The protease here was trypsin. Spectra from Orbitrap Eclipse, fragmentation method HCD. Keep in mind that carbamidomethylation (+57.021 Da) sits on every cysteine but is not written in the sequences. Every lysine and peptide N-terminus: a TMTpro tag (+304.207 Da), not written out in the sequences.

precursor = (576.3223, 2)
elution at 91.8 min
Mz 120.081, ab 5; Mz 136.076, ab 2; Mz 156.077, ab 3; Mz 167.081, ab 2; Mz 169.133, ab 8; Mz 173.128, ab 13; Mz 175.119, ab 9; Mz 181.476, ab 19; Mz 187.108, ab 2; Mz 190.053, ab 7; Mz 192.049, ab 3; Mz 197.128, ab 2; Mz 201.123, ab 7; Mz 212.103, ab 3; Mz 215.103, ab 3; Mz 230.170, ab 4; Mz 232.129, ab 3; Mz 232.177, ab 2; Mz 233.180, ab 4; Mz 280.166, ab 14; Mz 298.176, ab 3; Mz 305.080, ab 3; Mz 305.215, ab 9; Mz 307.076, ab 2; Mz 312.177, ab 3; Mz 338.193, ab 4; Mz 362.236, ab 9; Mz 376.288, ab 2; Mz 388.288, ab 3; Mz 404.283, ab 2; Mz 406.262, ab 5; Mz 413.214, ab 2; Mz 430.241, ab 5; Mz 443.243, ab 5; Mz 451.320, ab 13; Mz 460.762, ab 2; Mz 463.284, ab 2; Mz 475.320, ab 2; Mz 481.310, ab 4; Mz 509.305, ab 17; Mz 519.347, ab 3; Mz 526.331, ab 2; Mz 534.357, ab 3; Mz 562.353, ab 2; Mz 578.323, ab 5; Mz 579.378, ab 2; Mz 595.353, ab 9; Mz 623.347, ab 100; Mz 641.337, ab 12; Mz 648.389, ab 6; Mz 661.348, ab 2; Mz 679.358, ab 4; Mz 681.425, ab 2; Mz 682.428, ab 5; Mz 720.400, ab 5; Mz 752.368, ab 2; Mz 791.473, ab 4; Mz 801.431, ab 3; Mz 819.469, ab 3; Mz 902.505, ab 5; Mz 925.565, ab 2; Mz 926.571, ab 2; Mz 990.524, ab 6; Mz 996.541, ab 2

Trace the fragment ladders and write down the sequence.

A neutral mass of 1150.630 Da follows from the precursor at m/z 576.3223 with charge 2+.

b ladder as read from the N-terminus, with a proton (1.007) as the base:
b1 362.236: +361.229 = G with the terminal +304.21
b2 509.305: +147.069 = F
b3 623.347: +114.042 = N
b4 720.400: +97.053 = P
b5 819.469: +99.069 = V
Final b -> MH+ less water: 314.16 = a gap that may be Q + W (this step gives no order)

That gives GFNPV<gap 314.16>; these steps do not settle the rest.

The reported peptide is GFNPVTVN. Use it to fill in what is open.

The gap of 314.16 is TVN, calculated 314.159.
Peptide mass: 1150.631 Da (calculated).

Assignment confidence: 98%
Fragment ions: 120.081 imm F | 169.133 int. PV-CO | 173.128 int. VT-CO | 197.128 int. PV | 201.123 int. VT | 212.103 int. NP | 215.103 y2-NH3 | 232.129 y2 | 280.166 int. PVT-H2O | 298.176 int. PVT | 305.215 tag ion | 362.236 b1 | 481.310 a2 | 509.305 b2 | 595.353 a3 | 623.347 b3 | 720.400 b4 | 791.473 a5 | 819.469 b5 | 902.505 b6-H2O